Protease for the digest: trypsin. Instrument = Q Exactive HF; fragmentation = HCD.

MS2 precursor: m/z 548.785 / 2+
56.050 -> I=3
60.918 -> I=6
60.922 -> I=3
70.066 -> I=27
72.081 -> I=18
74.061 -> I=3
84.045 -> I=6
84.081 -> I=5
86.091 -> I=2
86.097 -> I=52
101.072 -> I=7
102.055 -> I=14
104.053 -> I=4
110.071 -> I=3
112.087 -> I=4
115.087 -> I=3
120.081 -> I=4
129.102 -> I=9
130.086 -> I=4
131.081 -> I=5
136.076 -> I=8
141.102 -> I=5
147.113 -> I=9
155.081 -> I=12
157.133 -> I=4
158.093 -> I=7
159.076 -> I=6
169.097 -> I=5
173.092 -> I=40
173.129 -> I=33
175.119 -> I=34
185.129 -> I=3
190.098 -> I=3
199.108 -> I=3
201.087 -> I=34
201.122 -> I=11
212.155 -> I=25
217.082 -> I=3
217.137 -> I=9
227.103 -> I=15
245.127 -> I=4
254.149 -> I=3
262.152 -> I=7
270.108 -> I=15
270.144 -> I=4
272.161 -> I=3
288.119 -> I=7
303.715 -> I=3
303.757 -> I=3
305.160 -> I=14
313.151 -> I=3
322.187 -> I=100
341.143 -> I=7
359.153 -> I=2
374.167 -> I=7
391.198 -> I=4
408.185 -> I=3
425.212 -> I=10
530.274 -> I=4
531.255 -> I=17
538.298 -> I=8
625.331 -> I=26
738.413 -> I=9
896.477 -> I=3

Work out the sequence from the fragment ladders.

Precursor neutral mass is 1095.555 Da (m/z 548.785, charge state 2+).

y ladder as read from the C-terminus, with water plus a proton (19.018) as the base:
y1 175.119: +156.101 = R
y2 262.152: +87.033 = S
y3 425.212: +163.060 = Y
y4 538.298: +113.086 = L/I
y5 625.331: +87.033 = S
y6 738.413: +113.082 = L/I
y8 896.477: +158.064 = a gap that may be A + S, or G + T (this step gives no order)
From the last y ion up to MH+: 200.09 = a gap that may be A + E (this step gives no order)

b fragments, read from the N-terminus, starting with one proton (1.007):
b2 201.087: +200.080 = a gap that may be A + E, or C + P (this step gives no order)
b3 288.119: +87.032 = S
b4 359.153: +71.034 = A

Together the steps give [200.080]SALSLYSR, with each open stretch written as its mass. L = Leu or Ile.

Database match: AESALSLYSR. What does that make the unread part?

200.080: AE, 200.080 by calculation
The whole peptide comes to 1095.556 Da, against 1095.555 measured.

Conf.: 0.99
Marked peaks:
imm. L/I: 86.097
a2+: 173.092
b2+: 201.087
y1+: 175.119
y5+: 625.331
b3-H2O+: 270.108
imm. E: 102.055
y3+: 425.212
y6+: 738.413
imm. Y: 136.076
y4+: 538.298
y1-NH3+: 158.093
y2+: 262.152
b4-H2O+: 341.143
b3+: 288.119
imm. E-H2O: 84.045
y2-NH3+: 245.127
imm. R-NH3: 112.087
y8+: 896.477
internal SAL: 272.161
internal SAL-H2O: 254.149
y3-NH3+: 408.185
b4+: 359.153